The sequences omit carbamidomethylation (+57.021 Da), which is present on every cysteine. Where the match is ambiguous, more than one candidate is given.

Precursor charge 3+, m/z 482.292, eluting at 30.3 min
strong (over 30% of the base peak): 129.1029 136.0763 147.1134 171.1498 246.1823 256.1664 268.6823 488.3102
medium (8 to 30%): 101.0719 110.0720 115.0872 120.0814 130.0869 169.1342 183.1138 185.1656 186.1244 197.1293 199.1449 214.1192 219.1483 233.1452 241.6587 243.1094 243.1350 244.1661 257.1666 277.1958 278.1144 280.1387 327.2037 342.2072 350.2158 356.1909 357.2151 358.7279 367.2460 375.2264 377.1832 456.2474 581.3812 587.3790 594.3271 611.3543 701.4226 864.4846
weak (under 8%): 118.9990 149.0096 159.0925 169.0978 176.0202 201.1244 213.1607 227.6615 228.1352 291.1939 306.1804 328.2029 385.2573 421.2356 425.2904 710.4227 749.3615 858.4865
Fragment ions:
- y1 +K, 147.1134
- b3 +KQK, 385.2573
- b6 +N(deam)IP, 710.4227
- y1-H2O, 129.1029
- y1-NH3, 130.0869
- b3-H2O, 367.2460
- immonium Q, 101.0719
- immonium F, 120.0814
Proposed peptide: KQKN(deam)IPFQISLK
Probability: 20%
Other contenders: VSTKLSEIIDIVK 10%
Neutral mass: 1443.854 Da

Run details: Species listed for the study: Candidatus Kuenenia stuttgartensis and Candidatus Brocadia sapporoensis. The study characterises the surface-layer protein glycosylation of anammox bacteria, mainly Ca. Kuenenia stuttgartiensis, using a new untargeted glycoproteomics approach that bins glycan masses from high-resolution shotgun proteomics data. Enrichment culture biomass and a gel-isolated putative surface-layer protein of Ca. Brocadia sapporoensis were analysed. Experimental condition: material: enrichment culture biomass. Cleavage enzyme: trypsin. MS/MS on Q Exactive, fragmentation by HCD.